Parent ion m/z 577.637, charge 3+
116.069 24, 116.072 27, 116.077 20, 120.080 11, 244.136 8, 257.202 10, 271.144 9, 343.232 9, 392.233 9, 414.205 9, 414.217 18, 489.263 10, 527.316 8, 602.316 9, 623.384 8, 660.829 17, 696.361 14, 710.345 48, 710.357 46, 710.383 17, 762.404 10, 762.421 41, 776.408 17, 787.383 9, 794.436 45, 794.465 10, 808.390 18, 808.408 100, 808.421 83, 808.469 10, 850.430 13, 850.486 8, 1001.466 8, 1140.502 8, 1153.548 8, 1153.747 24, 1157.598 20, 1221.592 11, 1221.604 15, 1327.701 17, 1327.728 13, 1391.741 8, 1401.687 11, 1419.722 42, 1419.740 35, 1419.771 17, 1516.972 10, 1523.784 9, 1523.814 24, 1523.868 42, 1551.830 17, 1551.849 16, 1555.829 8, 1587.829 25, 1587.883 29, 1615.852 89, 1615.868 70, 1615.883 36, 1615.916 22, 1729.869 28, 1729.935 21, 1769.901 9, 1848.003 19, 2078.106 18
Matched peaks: y1 = 116.072, imm. F = 120.080, b6 = 602.316, b12 2+ = 660.829, b13 2+ = 710.357, b15 2+ = 808.421, b11 = 1221.592, b13-H2O = 1401.687, b13 = 1419.722, b15-CH4SO = 1551.849, b15 = 1615.852
Interpretation: RPGSGFTNTM(ox)RVVPVP
Conf.: high
PTMs: oxidation on M10
Molecular formula: C75H123N23O22S
Explained intensity: 25%
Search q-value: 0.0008
From protein: Pyruvate kinase PKM (PKM, P14618)
Observed mass: 1729.889 Da
Order taken from the database: R1-F6, T7-R11, P14-V15

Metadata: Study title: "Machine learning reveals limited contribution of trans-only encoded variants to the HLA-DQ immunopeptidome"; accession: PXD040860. The sample originates from Homo sapiens. Sample conditions: run type: fraction series; strain: IHW09052; material: HLA-homozygous B lymphoblastoid cells; medium: RPMI with 15% fetal bovine serum and sodium pyruvate; extract: HLA-DQ-bound peptides (SPVL3 antibody affinity eluate); fraction: RP-HPLC fraction 22. No protease was used to prepare these peptides. MS used: TripleTOF 5600.